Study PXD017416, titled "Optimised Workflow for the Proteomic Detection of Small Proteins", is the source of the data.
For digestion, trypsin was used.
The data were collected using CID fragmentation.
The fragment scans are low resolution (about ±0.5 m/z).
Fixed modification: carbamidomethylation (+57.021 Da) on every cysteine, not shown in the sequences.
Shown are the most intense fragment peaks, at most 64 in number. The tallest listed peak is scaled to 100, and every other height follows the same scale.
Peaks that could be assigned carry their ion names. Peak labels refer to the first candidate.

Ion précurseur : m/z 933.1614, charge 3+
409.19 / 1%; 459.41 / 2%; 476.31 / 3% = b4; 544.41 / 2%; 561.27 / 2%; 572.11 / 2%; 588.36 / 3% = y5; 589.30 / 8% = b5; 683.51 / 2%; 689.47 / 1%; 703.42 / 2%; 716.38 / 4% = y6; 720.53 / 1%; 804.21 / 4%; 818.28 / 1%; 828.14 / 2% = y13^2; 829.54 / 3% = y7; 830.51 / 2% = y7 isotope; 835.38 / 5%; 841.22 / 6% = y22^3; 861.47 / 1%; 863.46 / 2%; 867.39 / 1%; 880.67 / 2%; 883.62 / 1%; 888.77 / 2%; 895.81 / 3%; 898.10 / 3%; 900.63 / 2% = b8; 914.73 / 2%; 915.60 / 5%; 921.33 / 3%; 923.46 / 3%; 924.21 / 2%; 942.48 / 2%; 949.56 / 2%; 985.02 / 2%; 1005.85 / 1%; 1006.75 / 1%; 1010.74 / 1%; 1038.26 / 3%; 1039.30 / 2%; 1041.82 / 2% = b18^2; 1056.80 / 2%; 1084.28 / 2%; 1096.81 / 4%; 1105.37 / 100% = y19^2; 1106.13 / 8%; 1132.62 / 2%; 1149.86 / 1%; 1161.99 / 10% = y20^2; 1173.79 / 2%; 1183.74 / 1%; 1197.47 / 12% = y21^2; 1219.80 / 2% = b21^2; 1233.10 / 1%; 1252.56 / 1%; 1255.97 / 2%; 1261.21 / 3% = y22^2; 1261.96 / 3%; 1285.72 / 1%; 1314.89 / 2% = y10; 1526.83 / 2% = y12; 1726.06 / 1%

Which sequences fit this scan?
LYQALPTLGDAKPDWWIIQEVANR, secure, 99%